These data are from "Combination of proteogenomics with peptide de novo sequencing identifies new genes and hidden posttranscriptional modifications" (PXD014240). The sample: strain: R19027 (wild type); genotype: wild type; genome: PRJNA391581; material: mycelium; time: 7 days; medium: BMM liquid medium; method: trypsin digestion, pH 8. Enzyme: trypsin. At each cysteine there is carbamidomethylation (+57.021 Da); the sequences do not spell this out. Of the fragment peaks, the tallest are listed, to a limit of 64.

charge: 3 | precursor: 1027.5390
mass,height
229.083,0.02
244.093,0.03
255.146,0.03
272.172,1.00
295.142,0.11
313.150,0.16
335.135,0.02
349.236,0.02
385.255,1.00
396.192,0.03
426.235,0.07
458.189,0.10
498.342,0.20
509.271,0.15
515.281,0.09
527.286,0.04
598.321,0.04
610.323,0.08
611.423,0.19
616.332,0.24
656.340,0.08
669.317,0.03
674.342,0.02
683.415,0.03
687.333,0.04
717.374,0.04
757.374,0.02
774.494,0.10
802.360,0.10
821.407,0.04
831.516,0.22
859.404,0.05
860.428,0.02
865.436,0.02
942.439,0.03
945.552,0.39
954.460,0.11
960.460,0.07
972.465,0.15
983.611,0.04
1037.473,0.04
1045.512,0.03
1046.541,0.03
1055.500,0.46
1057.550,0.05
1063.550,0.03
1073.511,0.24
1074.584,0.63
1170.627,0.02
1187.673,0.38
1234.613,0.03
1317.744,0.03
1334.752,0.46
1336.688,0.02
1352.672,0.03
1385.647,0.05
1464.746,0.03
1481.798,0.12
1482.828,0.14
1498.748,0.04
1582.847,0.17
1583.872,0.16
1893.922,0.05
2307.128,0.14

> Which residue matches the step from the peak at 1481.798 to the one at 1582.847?
That is a gap of 101.049, so it matches threonine (T) (residue mass 101.048).

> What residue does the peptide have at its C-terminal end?
It is arginine (R).

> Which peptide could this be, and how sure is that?
(+42.01)-ADQTKTDGLTPSQLTFFLENGYLIIPR
Match confidence: very strong

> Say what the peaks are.
229.083 → b(2)
244.093 → internal DQ
255.146 → y(2)-NH3
272.172 → y(2)
295.142 → internal FF
313.150 → internal PSQ
335.135 → internal NGY
385.255 → y(3)
396.192 → internal TFF
426.235 → internal PSQL
458.189 → b(4)
498.342 → y(4)
527.286 → internal PSQLT
611.423 → y(5)
669.317 → b(6)-H2O
687.333 → b(6)
774.494 → y(6)
802.360 → b(7)
831.516 → y(7)
945.552 → y(8)
954.460 → b(9)-H2O
972.465 → b(9)
1045.512 → a(10)
1046.541 → y(18)-NH3(2+)
1055.500 → b(10)-H2O
1057.550 → y(9)-NH3
1073.511 → b(10)
1074.584 → y(9)
1187.673 → y(10)
1317.744 → y(11)-NH3
1334.752 → y(11)
1385.647 → b(13)
1481.798 → y(12)
1498.748 → b(14)
1582.847 → y(13)
1893.922 → b(17)
2307.128 → b(21)

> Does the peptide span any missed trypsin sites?
1 missed, following K5.

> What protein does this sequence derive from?
Phytanoyl-CoA dioxygenase (SMACR_04372, A0A8S8ZDE0), residues 2 to 28.

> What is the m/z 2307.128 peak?
m/z: 2307.128 | Ion: b(21) | Description: the first 21 residues (ADQTKTDGLTPSQLTFFLENG), charge 1+